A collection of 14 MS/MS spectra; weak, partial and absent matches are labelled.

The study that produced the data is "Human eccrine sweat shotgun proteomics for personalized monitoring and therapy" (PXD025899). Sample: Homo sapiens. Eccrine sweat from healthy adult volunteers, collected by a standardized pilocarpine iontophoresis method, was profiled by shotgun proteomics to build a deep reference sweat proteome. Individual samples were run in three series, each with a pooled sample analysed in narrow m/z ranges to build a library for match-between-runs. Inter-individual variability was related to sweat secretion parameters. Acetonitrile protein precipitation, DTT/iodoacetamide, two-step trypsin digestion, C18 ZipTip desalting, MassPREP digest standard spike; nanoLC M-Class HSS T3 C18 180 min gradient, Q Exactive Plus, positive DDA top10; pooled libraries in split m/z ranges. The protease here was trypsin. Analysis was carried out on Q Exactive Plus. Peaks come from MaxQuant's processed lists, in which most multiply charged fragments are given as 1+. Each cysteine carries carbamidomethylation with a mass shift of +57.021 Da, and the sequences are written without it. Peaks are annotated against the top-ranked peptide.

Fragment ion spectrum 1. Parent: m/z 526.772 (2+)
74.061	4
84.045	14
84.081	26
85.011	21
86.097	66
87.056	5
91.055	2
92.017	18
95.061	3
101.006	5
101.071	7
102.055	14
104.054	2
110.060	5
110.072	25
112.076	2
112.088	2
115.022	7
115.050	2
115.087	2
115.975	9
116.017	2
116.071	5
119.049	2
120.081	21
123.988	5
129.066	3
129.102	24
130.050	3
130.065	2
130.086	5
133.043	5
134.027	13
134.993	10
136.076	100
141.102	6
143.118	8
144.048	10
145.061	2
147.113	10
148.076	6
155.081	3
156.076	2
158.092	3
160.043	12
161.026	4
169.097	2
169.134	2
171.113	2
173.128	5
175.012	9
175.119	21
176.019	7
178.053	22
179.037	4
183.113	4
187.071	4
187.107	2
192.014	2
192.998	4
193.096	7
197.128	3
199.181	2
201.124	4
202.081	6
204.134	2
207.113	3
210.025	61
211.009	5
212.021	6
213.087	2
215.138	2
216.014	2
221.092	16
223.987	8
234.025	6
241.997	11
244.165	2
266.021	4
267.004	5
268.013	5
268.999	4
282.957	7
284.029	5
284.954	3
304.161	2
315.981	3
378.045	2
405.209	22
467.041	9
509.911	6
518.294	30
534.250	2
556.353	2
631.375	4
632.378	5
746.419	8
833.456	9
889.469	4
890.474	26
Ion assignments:
mz,ion
74.061,Imm-T
84.045,Imm-E-H2O
86.097,Imm-L/I
87.056,Imm-N
102.055,Imm-E
112.088,Imm-R-NH3
136.076,Imm-Y
158.092,y1-NH3
175.119,y1
193.096,a2
221.092,b2
304.161,y2
405.209,y3
518.294,y4
631.375,y5
889.469,y8
Interpretation: YGSNLLTER (0.95)
Cleavages seen: 7 of 8
Protein match: Gamma-glutamylcyclotransferase (GGCT, O75223)

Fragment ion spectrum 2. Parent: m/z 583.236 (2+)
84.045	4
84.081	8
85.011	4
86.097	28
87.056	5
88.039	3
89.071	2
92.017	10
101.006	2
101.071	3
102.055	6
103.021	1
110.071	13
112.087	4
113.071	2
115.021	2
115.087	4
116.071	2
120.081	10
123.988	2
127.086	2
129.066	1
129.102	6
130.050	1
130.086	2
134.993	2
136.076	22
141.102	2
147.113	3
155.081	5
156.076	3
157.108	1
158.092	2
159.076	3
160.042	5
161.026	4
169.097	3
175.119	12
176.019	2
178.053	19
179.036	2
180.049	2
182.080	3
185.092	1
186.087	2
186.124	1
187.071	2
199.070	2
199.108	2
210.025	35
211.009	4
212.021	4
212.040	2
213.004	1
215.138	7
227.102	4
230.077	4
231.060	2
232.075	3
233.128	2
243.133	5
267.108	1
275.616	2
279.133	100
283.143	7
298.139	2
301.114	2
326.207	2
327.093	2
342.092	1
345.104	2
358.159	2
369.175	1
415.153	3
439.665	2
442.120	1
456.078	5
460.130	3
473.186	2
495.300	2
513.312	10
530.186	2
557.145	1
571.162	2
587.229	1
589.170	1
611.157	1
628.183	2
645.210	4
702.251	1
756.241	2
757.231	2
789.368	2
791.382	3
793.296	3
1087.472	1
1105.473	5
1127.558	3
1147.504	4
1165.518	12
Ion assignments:
mz,ion
84.045,Imm-E-H2O
86.097,Imm-L/I
87.056,Imm-N
88.039,Imm-D
102.055,Imm-E
136.076,Imm-Y
182.080,y1
215.138,a2
243.133,b2
279.133,y2
301.114,int DNA
345.104,int DDN
358.159,b3
415.153,int NDNA
460.130,int DDND
473.186,b4
587.229,b5
702.251,b6
Interpretation: IEDDNDNAPY (0.99)
Cleavages seen: 7 of 9
Protein match: Desmocollin-1 (DSC1, Q08554)

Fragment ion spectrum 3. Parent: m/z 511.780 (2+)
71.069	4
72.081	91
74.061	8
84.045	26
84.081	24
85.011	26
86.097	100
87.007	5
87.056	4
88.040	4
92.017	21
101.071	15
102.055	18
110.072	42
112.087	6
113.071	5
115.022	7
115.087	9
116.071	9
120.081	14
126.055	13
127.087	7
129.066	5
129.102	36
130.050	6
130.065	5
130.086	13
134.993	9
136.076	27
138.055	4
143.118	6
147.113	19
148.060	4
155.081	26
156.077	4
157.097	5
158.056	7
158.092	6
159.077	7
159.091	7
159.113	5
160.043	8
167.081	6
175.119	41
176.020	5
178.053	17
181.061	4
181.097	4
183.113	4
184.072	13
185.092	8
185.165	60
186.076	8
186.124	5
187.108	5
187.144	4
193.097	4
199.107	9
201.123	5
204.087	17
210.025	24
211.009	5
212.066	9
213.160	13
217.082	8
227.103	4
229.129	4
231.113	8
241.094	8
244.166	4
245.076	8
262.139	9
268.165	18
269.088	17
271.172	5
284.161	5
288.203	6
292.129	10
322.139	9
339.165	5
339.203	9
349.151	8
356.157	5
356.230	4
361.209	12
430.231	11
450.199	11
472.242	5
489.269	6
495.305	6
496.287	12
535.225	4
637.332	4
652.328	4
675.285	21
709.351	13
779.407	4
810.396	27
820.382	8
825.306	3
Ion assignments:
mz,ion
72.081,Imm-V
74.061,Imm-T
84.045,Imm-Q-NH3
84.081,Imm-K-NH3
86.097,Imm-L/I
88.040,Imm-D
101.071,Imm-Q
129.102,y1-H2O
130.086,y1-NH3
136.076,Imm-Y
147.113,y1
185.165,a2
213.160,b2
262.139,y2
322.139,int TGY
349.151,int GYQ
361.209,y3
450.199,int TGYQ
472.242,y4-NH3
489.269,y4
652.328,y5
709.351,y6
810.396,y7
Interpretation: VLTGYQVDK (0.98)
Cleavages seen: 7 of 8
Protein match: Cystatin-A (CSTA, P01040)

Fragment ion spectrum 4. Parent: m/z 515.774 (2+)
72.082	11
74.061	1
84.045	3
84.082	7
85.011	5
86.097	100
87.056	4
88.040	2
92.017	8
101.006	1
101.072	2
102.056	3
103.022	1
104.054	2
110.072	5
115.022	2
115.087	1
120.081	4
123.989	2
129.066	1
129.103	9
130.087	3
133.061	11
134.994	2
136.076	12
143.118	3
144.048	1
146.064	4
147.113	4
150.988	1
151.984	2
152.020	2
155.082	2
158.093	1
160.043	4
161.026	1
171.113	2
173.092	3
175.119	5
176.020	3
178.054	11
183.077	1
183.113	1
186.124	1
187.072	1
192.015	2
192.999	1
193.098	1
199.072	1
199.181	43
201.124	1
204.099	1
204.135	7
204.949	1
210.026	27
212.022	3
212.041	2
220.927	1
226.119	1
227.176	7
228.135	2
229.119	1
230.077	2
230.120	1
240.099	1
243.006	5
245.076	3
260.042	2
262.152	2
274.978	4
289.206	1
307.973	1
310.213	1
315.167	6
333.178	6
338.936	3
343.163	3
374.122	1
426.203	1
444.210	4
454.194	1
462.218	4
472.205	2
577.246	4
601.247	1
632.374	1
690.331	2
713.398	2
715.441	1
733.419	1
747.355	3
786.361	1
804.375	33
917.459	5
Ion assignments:
mz,ion
84.045,Imm-E-H2O
84.082,Imm-K-NH3
86.097,Imm-L/I
88.040,Imm-D
102.056,Imm-E
129.103,y1-H2O
130.087,y1-NH3
143.118,int IG-CO
147.113,y1
171.113,int IG
186.124,y2-H2O
187.072,int EG
199.181,a2
201.124,int LD-CO
204.135,y2
227.176,b2
228.135,int IGG
229.119,int LD
245.076,int DE
315.167,y3-H2O
333.178,y3
343.163,int GGLD
374.122,int DEE
444.210,y4-H2O
462.218,y4
577.246,y5
690.331,y6
747.355,y7
786.361,y8-H2O
804.375,y8
917.459,y9
Interpretation: IIGGLDEEGK (0.99)
Cleavages seen: 9 of 9
Protein match: Proteasome subunit beta type-1 (PSMB1, P20618)

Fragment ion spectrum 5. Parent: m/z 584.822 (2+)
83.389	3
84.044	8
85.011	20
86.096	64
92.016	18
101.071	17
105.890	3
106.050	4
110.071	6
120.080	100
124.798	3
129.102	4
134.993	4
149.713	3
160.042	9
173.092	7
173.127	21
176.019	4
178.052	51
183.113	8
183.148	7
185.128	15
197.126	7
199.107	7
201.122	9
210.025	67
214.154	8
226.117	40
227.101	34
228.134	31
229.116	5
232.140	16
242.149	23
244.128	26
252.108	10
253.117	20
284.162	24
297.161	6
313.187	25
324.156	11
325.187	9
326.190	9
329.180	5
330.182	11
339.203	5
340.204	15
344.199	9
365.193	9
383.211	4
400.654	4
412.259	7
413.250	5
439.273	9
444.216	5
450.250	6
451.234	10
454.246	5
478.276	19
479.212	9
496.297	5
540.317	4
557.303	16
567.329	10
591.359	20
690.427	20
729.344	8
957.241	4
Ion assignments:
mz,ion
84.044,Imm-E-H2O
86.096,Imm-L/I
106.050,y1
110.071,Imm-H
120.080,Imm-F
252.108,b3
253.117,y2
365.193,b4
478.276,b5
479.212,y4
591.359,b6
690.427,b7
Interpretation: GGHLILVPEFS (0.85)
Cleavages seen: 7 of 10
Protein match: E3 ubiquitin-protein ligase RNF13 (RNF13, O43567)

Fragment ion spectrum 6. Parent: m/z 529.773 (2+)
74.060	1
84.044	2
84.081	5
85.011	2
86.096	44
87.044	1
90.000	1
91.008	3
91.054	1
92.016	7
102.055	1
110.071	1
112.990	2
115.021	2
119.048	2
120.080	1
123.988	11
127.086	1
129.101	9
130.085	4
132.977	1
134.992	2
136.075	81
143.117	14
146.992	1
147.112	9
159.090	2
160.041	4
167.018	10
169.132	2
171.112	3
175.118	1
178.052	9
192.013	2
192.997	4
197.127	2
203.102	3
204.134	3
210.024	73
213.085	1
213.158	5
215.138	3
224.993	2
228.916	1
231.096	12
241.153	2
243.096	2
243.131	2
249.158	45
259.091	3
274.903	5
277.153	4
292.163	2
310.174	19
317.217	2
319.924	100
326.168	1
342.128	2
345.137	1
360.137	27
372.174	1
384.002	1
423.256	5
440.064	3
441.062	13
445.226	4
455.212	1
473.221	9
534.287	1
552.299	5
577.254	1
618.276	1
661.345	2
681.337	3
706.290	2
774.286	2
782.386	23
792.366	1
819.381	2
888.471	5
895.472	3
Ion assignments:
mz,ion
74.060,Imm-T
84.044,Imm-E-H2O
84.081,Imm-K-NH3
86.096,Imm-L/I
102.055,Imm-E
129.101,y1-H2O
130.085,y1-NH3
136.075,Imm-Y
147.112,y1
249.158,a2
277.153,b2
292.163,y2-H2O
310.174,y2
342.128,int TEE-H2O
360.137,int TEE
372.174,int EEI
423.256,y3
473.221,int ITEE
534.287,y4-H2O
552.299,y4
618.276,b5-H2O
681.337,y5
782.386,y6
895.472,y7
Interpretation: YITEEIYK (0.98)
Cleavages seen: 7 of 7
Protein match: Arginase-1 (ARG1, P05089)

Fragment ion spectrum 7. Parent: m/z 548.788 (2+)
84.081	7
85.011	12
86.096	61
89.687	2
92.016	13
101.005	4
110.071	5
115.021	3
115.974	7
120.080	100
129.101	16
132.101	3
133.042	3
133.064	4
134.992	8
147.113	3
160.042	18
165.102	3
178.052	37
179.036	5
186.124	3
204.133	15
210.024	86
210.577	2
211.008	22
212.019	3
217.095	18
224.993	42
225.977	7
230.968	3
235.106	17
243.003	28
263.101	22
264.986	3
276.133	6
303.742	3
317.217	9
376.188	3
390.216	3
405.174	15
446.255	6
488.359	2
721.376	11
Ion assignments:
mz,ion
84.081,Imm-K-NH3
86.096,Imm-L/I
120.080,Imm-F
129.101,y1-H2O
147.113,y1
186.124,y2-H2O
204.133,y2
235.106,a2
263.101,b2
317.217,y3
376.188,b3
405.174,int FQE
446.255,y4
721.376,y6
Interpretation: FDLFQEIGK (0.85)
Cleavages seen: 6 of 8
Protein match: Serpin B12 (SERPINB12, Q96P63)

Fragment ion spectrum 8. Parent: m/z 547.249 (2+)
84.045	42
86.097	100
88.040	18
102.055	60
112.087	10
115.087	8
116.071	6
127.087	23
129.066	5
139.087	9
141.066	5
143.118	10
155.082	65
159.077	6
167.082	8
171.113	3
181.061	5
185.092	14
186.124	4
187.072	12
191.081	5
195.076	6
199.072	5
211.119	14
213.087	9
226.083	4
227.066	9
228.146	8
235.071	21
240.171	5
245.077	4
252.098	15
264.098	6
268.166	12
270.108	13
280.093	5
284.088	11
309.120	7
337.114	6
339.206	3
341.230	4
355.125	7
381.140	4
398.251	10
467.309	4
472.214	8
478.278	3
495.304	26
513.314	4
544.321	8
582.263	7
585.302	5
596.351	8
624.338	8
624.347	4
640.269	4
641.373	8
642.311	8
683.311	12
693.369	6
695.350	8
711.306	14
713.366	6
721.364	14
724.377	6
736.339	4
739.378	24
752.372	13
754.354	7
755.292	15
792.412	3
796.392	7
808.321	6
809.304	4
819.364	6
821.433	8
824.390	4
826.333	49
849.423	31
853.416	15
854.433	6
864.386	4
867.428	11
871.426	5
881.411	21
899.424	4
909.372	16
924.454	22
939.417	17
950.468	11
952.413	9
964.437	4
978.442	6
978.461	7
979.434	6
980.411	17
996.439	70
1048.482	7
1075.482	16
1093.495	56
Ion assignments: no ion series assigned
Interpretation: unknown

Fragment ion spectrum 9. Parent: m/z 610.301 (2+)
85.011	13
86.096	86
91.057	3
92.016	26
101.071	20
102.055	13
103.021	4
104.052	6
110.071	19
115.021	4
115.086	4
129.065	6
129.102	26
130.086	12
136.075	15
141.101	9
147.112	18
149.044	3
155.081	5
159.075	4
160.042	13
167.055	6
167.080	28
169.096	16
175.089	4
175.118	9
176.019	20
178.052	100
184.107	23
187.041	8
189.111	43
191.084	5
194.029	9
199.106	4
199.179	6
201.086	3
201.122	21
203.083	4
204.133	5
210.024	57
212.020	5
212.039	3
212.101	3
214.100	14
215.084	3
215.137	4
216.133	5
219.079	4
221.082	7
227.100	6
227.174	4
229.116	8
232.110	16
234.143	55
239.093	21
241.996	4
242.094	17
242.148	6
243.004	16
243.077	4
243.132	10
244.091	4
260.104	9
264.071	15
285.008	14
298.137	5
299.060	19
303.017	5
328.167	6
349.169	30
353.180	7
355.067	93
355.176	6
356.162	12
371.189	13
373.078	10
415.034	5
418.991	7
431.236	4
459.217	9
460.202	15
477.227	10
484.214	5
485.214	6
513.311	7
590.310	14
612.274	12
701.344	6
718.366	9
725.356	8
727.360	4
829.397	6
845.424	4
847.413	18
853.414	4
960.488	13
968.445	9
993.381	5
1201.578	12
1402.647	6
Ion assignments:
mz,ion
86.096,Imm-L/I
101.071,a1
102.055,Imm-E
104.052,Imm-M
129.102,y1-H2O
130.086,y1-NH3
147.112,y1
216.133,y2-H2O
232.110,a2
234.143,y2
242.094,b2-H2O
243.077,b2-NH3
260.104,b2
349.169,y3
353.180,int IEQ-H2O
355.176,b3-H2O
356.162,b3-NH3
371.189,int IEQ
459.217,y4-H2O
460.202,y4-NH3
477.227,y4
484.214,b4-H2O
590.310,y5
612.274,b5-H2O
701.344,y6-NH3
718.366,y6
725.356,b6-H2O
829.397,y7-H2O
847.413,y7
853.414,b7-H2O
960.488,y8
968.445,b8-H2O
Interpretation: QMIEQLQN(deam)SK (0.99)
Cleavages seen: 8 of 9
Protein match: Tuftelin (TUFT1, Q9NNX1)

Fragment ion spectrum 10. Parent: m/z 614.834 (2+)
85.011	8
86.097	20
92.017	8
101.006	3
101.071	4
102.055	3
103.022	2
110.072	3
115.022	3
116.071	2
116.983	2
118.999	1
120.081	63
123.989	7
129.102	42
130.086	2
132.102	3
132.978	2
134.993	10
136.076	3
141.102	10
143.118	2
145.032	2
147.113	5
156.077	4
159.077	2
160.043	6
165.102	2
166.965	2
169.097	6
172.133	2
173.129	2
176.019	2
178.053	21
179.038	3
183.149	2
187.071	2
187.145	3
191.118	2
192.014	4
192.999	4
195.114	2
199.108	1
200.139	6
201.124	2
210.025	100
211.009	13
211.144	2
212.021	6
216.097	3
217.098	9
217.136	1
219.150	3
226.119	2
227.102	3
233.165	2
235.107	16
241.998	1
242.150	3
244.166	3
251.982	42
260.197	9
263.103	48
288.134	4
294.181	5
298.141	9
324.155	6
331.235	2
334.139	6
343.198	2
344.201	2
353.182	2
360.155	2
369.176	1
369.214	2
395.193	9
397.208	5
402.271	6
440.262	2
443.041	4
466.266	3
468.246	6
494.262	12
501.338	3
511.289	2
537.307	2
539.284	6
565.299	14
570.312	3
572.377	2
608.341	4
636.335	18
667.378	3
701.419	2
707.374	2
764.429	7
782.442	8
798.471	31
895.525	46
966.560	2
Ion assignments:
mz,ion
86.097,Imm-L/I
102.055,Imm-E
120.081,Imm-F
132.102,y1
235.107,a2
242.150,int AVA
260.197,y2
263.103,b2
298.141,int PEA
324.155,int PPE
331.235,y3
334.139,b3
395.193,int APPE
397.208,int PEAV
402.271,y4
468.246,int PEAVA
494.262,int PPEAV
501.338,y5
539.284,int PEAVAA
565.299,int PPEAVA
572.377,y6
701.419,y7
798.471,y8
895.525,y9
966.560,y10
Interpretation: FDAPPEAVAAKL (0.99)
Cleavages seen: 10 of 11
Protein match: Secretoglobin family 1D member 2 (SCGB1D2, O95969)

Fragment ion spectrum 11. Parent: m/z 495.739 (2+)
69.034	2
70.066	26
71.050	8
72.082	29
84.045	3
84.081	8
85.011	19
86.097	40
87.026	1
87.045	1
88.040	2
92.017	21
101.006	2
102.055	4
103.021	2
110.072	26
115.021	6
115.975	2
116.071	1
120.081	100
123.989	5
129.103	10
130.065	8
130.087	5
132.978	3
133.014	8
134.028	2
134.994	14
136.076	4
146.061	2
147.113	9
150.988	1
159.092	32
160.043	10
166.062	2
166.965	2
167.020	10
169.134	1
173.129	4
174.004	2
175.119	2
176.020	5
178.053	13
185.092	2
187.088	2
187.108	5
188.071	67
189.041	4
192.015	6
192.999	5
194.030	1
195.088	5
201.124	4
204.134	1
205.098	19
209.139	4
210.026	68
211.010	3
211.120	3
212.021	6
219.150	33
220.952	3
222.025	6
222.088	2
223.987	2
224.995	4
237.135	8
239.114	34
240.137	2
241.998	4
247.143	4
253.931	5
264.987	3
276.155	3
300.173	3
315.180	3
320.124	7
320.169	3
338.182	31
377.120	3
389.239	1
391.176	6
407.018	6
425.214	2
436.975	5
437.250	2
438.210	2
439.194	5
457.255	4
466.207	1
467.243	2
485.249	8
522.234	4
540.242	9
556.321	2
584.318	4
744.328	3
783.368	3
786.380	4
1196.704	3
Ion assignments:
mz,ion
72.082,Imm-V
88.040,Imm-D
110.072,Imm-H
120.081,Imm-F
159.092,Imm-W
187.088,y1-H2O
205.098,y1
219.150,a2
247.143,b2
320.124,y2
320.169,int VTH-H2O
338.182,int VTH
425.214,int THVS
437.250,int VTHV
439.194,int HVSD
457.255,a4
467.243,b4-H2O
485.249,b4
556.321,a5
584.318,b5
744.328,y6
786.380,b7
Interpretation: FVTHVSDW (0.65)

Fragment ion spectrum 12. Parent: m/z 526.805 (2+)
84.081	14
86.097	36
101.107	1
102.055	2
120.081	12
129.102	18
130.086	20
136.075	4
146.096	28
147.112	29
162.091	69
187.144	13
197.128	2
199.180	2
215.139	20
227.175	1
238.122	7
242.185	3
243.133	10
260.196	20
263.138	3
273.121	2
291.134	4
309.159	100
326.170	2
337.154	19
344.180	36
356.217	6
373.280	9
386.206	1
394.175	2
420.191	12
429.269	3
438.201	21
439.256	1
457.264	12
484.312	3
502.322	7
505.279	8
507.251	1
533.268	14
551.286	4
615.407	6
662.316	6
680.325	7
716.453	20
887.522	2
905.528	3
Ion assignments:
mz,ion
84.081,Imm-K-NH3
86.097,Imm-L/I
101.107,Imm-K
102.055,Imm-E
120.081,Imm-F
129.102,y1-H2O
130.086,y1-NH3
136.075,Imm-Y
146.096,a1
147.112,y1
187.144,int TI-CO
197.128,int TI-H2O
199.180,int IL-CO
215.139,int TI
227.175,int IL
242.185,y2-H2O
243.133,int IE
260.196,y2
309.159,a2
326.170,int TIE-H2O
337.154,b2
344.180,int TIE
356.217,int IEI
373.280,y3
420.191,b3-H2O
438.201,b3
457.264,int TIEI
484.312,y4-H2O
502.322,y4
551.286,b4
615.407,y5
662.316,b5-H2O
680.325,b5
716.453,y6
Interpretation: (+26)-FYTIEILK (0.30)

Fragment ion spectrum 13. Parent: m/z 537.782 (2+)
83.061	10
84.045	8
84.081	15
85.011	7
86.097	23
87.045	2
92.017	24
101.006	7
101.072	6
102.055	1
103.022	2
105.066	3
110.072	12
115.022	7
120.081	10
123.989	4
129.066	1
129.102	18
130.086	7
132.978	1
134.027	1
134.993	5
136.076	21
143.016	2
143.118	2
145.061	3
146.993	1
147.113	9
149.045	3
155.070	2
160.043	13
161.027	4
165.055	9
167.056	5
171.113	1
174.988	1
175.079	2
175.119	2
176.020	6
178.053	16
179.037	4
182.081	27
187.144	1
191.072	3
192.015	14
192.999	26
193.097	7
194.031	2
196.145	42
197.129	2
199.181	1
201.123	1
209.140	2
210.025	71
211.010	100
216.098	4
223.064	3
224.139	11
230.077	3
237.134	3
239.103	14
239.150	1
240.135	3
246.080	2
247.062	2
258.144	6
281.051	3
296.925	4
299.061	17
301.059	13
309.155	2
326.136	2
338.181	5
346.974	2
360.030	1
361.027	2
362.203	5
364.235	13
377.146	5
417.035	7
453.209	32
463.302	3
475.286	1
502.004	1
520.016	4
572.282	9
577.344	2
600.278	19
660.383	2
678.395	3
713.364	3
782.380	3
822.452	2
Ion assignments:
mz,ion
86.097,Imm-L/I
110.072,Imm-H
136.076,Imm-Y
182.081,y1
199.181,a2
239.103,y2
326.136,y3
364.235,b3
463.302,b4
577.344,b5
660.383,b6-H2O
678.395,b6
Interpretation: LLHVNTASGY (0.90)
Cleavages seen: 7 of 9
Protein match: Serpin B7 (SERPINB7, O75635)

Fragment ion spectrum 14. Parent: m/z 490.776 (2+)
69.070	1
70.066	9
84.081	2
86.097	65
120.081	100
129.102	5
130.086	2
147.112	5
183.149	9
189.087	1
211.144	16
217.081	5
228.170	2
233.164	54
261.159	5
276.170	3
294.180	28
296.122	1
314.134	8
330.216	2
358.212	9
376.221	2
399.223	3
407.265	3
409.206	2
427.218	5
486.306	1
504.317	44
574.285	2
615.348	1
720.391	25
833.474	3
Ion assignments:
mz,ion
70.066,Imm-P
84.081,Imm-K-NH3
86.097,Imm-L/I
120.081,Imm-F
183.149,int PL-CO
189.087,a2
211.144,int PL
217.081,b2
233.164,int LF-CO
261.159,int LF
276.170,y2-H2O
294.180,y2
296.122,b3-H2O
314.134,b3
399.223,a4
409.206,b4-H2O
427.218,b4
Interpretation: ESPLLFKF (0.40)